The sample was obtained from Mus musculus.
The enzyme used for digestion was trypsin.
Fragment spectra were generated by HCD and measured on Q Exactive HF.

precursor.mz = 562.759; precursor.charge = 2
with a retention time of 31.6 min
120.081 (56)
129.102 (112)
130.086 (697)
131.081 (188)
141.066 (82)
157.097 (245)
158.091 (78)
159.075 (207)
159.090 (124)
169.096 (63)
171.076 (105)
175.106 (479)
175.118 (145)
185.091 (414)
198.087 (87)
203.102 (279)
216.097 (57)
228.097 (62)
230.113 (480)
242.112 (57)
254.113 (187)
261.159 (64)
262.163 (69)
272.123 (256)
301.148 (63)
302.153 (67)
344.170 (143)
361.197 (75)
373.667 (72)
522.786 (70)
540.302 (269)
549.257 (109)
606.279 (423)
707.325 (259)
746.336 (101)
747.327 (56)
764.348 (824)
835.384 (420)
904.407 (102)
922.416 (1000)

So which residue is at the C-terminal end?
Arginine, symbol R.

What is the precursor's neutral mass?
M = (m/z − 1.00728) × 2 = 1123.503 Da.

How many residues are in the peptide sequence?
Peptide length = 11 residues.

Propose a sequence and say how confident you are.
TTSAGTGGMWR (confidence 0.99)

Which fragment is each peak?
131.081 int SA-CO, 141.066 int SA-H2O, 158.091 y1-NH3, 159.075 int SA, 159.090 imm(W), 175.106 a2, 175.118 y1, 185.091 b2-H2O, 198.087 int SAG-H2O, 203.102 b2, 216.097 int SAG, 230.113 int AGT, 272.123 b3-H2O, 344.170 y2-NH3, 361.197 y2, 549.257 y4, 606.279 y5, 707.325 y6, 746.336 y7-H2O, 747.327 y7-NH3, 764.348 y7, 835.384 y8, 904.407 y9-H2O, 922.416 y9

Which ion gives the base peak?
m/z 922.416 is due to y9, that is, the last 9 residues (SAGTGGMWR), charge 1+.

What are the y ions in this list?
y1, y2, y4, y5, y6, y7, y8 and y9.

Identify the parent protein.
Protein transport protein Sec61 subunit beta (Sec61b, Q9CQS8), residues 47 to 57; number of other genes with the same peptide: 1.